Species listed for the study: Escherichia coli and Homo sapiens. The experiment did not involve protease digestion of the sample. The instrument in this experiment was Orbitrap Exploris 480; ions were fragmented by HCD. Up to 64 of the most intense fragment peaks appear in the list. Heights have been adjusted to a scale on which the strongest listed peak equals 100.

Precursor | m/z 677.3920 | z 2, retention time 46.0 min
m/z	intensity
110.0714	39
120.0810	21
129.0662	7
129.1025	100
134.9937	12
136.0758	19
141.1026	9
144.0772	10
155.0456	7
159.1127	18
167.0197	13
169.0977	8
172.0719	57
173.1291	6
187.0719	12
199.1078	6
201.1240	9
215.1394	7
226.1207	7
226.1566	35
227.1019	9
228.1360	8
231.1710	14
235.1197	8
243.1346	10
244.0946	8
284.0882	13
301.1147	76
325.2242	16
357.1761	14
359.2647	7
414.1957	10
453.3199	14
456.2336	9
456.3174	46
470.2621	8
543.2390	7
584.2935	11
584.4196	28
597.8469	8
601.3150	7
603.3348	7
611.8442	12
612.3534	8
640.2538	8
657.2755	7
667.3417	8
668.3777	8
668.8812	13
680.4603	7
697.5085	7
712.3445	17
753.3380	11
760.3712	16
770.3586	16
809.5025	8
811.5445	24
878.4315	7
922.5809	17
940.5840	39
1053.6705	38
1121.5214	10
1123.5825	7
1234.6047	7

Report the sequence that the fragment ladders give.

The precursor is at m/z 677.3920, its charge is 2+, and its neutral mass is 1352.769 Da.

We read the y series from the C-terminus, starting from water plus a proton (19.018):
y2 231.1710: +212.1532 = a gap consistent with L/I + V
y3 359.2647: +128.0937 = K
y4 456.3174: +97.0527 = P
y5 584.4196: +128.1022 = K
y6 697.5085: +113.0889 = L/I
y7 811.5445: +114.0360 = N
y8 940.5840: +129.0395 = E
y9 1053.6705: +113.0865 = L/I
Between the last y ion and the whole peptide (MH+): 300.11 = a gap consistent with H + Y, or N + W

b series, N-terminal end first, starting from the mass of a proton (1.007):
b2 172.0719: +171.0646 = a gap consistent with G + N
b3 301.1147: +129.0428 = E
b4 414.1957: +113.0810 = L/I
b5 543.2390: +129.0433 = E
b6 657.2755: +114.0365 = N
b7 770.3586: +113.0831 = L/I

Putting the steps together: [171.0646]ELENLKPK[212.1532]. This is not a full sequence. Mass does not tell L from I, so L stands for either.

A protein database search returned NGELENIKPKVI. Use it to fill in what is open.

171.0646 = NG (calculated 171.064)
212.1532 = VI (calculated 212.152)
Total: 1352.766 Da calculated, 1352.769 Da from the precursor.

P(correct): 0.99
Annotation: 144.0772 = a2+; 155.0456 = b2-NH3+; 172.0719 = b2+; 187.0719 = int GE; 215.1394 = int EL-CO; 226.1566 = int KP; 228.1360 = int NI; 231.1710 = y2+; 243.1346 = int EL; 244.0946 = int EN; 284.0882 = b3-NH3+; 301.1147 = b3+; 325.2242 = int PKV; 357.1761 = int LEN; 359.2647 = y3+; 414.1957 = b4+; 453.3199 = int KPKV; 456.3174 = y4+; 470.2621 = int LENI; 543.2390 = b5+; 584.4196 = y5+; 603.3348 = b11-NH3++; 611.8442 = b11++; 640.2538 = b6-NH3+; 657.2755 = b6+; 668.3777 = parent-H2O++; 668.8812 = parent-NH3++; 680.4603 = y6-NH3+; 697.5085 = y6+; 753.3380 = b7-NH3+; 770.3586 = b7+; 811.5445 = y7+; 922.5809 = y8-H2O+; 940.5840 = y8+; 1053.6705 = y9+